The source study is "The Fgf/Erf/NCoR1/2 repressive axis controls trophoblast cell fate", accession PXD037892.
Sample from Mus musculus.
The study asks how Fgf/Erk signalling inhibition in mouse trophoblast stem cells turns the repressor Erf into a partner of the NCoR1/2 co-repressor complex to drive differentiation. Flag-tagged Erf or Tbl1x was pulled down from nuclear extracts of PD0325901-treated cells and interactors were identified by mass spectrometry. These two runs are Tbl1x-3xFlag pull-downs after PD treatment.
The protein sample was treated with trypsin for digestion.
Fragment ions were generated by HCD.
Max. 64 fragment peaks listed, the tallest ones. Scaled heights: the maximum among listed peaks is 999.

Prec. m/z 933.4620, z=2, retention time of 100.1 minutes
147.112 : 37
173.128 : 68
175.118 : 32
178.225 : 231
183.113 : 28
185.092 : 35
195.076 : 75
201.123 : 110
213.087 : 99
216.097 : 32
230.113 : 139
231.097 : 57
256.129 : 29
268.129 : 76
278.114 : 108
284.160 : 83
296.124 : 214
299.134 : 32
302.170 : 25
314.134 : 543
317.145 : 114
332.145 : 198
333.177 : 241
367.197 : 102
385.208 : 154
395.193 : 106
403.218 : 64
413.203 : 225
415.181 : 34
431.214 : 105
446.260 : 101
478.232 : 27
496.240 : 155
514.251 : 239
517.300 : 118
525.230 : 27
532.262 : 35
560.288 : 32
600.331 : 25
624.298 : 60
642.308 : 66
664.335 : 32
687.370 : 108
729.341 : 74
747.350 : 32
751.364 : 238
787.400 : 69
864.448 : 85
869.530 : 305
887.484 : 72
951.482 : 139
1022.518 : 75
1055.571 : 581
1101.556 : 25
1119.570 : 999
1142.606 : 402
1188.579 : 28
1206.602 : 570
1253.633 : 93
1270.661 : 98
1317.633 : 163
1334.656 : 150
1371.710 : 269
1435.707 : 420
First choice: ETTVTQSPASLSM[Oxidation]AIGEK (99%)
Chemical formula: C77H132N20O31S; Calculated monoisotopic mass: 1864.9088 Da; Precursor mass error: +0.3 ppm; Explained intensity: 80%; Backbone bonds with an ion: 15 of 17; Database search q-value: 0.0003; Taxon: Mus musculus; Specificity: one end was not made by the enzyme; Order not shown by the fragments: E1-T2, G16-E17
What each peak is: y1 at 147.11; int. TV-CO at 173.13; int. TV-H2O at 183.11; int. SP at 185.09; int. TV at 201.12; b2-H2O at 213.09; int. QS at 216.10; int. TQ at 230.11; b2 at 231.10; int. SPA at 256.13; int. TTV-H2O at 284.16; int. TQS-H2O at 299.13; int. TTV at 302.17; b3-H2O at 314.13; int. TQS at 317.15; b3 at 332.15; y3 at 333.18; a4 at 403.22; b4-H2O at 413.20; b4 at 431.21; y4 at 446.26; b5-H2O at 514.25; y5 at 517.30; b5 at 532.26; y11++ at 560.29; y6-CH4SO at 600.33; b6-H2O at 642.31; y6 at 664.34; y7-CH4SO at 687.37; b7-H2O at 729.34; b7 at 747.35; y7 at 751.36; y8 at 864.45; y9-CH4SO at 887.48; y9 at 951.48; y10 at 1022.52; y11-CH4SO at 1055.57; y11-H2O at 1101.56; y11 at 1119.57; y12-CH4SO at 1142.61; y12 at 1206.60; y13-CH4SO at 1270.66; y13-NH3 at 1317.63; y13 at 1334.66; y14-CH4SO at 1371.71; y14 at 1435.71